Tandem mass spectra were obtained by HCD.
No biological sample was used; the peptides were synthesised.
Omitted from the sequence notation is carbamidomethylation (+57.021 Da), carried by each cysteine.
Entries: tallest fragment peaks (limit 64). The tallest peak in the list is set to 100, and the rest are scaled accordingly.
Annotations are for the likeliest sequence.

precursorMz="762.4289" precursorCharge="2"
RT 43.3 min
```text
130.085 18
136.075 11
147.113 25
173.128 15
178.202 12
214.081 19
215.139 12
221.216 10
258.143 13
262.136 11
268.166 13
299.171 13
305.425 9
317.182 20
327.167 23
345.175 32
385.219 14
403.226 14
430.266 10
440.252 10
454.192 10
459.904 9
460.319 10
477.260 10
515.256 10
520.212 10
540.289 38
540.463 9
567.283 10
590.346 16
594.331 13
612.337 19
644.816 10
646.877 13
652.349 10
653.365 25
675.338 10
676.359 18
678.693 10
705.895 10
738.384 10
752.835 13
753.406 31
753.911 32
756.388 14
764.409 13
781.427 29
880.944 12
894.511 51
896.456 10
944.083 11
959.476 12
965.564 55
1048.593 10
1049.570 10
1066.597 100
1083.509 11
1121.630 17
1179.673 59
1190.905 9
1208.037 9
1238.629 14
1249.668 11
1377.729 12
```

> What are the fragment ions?
y1	147.113
y3	403.226
y4	540.289
y5	653.365
y6	781.427
y7	894.511
y8	965.564
y9	1066.597
y10	1179.673
y10++	590.346
y11++	646.877
b4	345.175
b11	1121.630
b12	1249.668
b13	1377.729
y1-NH3	130.085
y2-NH3	258.143
y3-H2O	385.219
y6-NH3	764.409
y9-H2O	1048.593
y9-NH3	1049.570
b3-H2O	214.081
b4-H2O	327.167
b5-H2O	440.252
b7-H2O	612.337
a4	317.182
precursor-NH3++	753.911
int. LT	215.139

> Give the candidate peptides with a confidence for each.
GSSILTALQLHQQK (99%)

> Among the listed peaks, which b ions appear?
b4, b11, b12 and b13.

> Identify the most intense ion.
The signal at m/z 1066.597 corresponds to y9, namely the last 9 residues (TALQLHQQK), charge 1+.